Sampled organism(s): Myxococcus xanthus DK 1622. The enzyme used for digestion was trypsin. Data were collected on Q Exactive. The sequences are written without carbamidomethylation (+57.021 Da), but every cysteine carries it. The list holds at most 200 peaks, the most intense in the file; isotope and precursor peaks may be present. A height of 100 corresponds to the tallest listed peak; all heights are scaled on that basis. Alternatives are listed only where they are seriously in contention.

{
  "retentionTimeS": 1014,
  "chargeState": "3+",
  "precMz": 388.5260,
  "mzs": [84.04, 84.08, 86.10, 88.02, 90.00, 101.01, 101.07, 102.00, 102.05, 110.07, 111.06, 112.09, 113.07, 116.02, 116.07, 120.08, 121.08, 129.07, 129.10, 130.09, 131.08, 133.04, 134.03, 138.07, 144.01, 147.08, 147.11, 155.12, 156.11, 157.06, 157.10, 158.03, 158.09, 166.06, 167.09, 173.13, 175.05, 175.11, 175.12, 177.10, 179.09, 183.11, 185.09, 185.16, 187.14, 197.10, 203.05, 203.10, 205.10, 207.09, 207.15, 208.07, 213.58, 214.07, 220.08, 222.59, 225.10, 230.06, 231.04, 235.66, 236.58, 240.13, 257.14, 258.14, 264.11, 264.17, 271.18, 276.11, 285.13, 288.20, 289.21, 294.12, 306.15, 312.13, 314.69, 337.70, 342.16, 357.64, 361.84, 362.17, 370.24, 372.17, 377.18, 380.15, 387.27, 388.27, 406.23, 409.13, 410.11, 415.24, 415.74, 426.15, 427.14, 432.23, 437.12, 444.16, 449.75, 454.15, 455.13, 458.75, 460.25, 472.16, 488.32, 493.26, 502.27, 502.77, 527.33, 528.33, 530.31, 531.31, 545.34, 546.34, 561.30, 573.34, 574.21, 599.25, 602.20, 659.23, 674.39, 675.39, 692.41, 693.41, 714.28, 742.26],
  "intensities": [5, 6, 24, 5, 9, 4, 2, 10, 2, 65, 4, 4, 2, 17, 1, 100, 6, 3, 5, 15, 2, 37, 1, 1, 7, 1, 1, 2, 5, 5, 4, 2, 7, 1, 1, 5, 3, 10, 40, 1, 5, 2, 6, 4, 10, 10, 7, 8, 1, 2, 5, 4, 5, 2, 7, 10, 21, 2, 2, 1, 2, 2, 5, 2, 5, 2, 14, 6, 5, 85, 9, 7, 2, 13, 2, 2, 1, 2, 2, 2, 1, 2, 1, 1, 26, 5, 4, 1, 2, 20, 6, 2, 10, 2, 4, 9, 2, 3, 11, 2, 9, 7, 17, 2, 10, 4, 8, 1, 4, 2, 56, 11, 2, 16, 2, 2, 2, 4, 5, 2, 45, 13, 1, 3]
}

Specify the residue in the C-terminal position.
Arginine, written R.

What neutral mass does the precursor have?
1162.556 Da, the result of (m/z minus 1.00728) times 3.

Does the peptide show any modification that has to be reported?
No, nothing to report.

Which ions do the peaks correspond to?
175.12	y1
288.20	y2
488.32	y4
545.34	y5
692.41	y6
415.24	y7++
458.75	y8++
502.27	y9++
472.16	b4
236.58	b4++
158.09	y1-NH3
271.18	y2-NH3
370.24	y3-NH3
235.66	y4-H2O++
527.33	y5-H2O
264.17	y5-H2O++
674.39	y6-H2O
337.70	y6-H2O++
406.23	y7-H2O++
449.75	y8-H2O++
493.26	y9-H2O++
230.06	b2-H2O
454.15	b4-H2O
380.15	b7-H2O++
133.04	a1
220.08	a2
177.10	internal FG-CO
197.10	internal SH-CO
205.10	internal FG
207.09	internal SH-H2O
225.10	internal SH
240.13	internal GTV-H2O
257.14	internal HF-CO
258.14	internal GTV
285.13	internal HF
294.12	internal SSH-H2O
306.15	internal FGT
312.13	internal SSH
342.16	internal HFG
372.17	internal SHF
86.10	L/I immonium
110.07	H immonium
112.09	R-NH3 immonium
120.08	F immonium
121.08	F immonium isotope
289.21	y2 isotope
415.74	y7++ isotope
502.77	y9++ isotope
546.34	y5 isotope
675.39	y6-H2O isotope
693.41	y6 isotope

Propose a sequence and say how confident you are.
CSSHFGTVLR, probability 99%

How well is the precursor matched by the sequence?
The mass error is +0.7 ppm, as the calculated m/z is 388.5257.